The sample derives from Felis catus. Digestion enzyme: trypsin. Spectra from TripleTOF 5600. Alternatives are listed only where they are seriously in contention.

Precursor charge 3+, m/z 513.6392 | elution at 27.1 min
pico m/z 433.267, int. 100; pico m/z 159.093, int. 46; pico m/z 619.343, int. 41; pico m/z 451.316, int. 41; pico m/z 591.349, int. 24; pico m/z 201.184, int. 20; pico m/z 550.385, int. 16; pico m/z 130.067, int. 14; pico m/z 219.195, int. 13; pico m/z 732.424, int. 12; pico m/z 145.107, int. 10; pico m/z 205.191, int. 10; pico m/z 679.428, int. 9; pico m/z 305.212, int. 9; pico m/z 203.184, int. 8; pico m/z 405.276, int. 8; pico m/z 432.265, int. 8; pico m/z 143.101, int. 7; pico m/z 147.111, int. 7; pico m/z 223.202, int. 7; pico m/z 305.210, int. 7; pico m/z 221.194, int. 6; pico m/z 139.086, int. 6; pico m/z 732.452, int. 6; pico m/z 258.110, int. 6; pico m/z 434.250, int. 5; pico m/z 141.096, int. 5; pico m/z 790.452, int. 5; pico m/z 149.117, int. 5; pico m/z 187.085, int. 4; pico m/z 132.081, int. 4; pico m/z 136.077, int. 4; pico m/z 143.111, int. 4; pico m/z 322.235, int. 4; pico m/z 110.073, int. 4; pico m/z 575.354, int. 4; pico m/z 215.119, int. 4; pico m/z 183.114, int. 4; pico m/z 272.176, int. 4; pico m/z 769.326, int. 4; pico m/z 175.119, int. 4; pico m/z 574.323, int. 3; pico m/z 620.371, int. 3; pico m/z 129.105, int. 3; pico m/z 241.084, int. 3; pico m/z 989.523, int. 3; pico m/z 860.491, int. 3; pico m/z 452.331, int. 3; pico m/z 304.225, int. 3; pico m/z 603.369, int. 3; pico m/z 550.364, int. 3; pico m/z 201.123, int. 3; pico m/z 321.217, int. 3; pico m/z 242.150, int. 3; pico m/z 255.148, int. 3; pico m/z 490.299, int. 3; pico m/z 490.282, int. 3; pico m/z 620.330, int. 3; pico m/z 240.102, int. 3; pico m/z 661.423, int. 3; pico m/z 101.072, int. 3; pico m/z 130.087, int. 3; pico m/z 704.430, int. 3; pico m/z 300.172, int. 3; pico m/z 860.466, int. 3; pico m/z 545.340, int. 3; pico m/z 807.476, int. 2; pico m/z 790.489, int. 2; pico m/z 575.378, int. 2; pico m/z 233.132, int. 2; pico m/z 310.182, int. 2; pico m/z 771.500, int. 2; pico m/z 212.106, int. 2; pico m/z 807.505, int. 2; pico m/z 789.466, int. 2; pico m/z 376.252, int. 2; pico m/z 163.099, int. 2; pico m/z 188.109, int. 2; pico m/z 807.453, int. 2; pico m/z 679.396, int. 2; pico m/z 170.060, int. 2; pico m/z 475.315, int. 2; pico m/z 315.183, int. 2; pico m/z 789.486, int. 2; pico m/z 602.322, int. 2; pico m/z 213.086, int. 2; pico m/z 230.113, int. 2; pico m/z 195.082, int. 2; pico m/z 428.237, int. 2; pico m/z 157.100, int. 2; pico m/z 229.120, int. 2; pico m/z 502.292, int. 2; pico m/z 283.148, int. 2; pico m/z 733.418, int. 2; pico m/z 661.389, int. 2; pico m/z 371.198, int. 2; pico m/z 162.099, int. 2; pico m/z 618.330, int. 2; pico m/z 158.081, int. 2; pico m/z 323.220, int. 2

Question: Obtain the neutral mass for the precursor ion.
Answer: Evaluating 3 × (m/z − 1.00728) gives 1537.896 Da.

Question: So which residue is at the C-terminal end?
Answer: K (lysine).

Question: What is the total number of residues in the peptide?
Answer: Residues: 7.

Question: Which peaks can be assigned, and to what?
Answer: 451.32 (y1+ +K(itraq8)); 550.39 (y2+ +V); 679.43 (y3+ +E); 807.48 (y4+ +Q); 433.27 (b1+ +(itraq8)-Q); 619.34 (b2+ +W); 732.42 (b3+ +L); 860.49 (b4+ +Q); 989.52 (b5+ +E); 661.42 (y3-H2O+); 789.49 (y4-H2O+); 790.45 (y4-NH3+); 602.32 (b2-NH3+); 405.28 (a1+); 591.35 (a2+); 704.43 (a3+); 159.09 (imm W); 305.21 (intact tag)

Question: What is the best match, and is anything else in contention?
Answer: (itraq8)-QWLQEVK(itraq8) 99%

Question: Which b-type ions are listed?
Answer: b1, b2, b3, b4 and b5.

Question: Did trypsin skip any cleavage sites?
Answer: The peptide contains none.

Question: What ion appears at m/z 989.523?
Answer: m/z 989.523: b5+, the first 5 residues (QWLQE), charge 1+.

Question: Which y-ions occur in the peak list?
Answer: y1, y2, y3 and y4.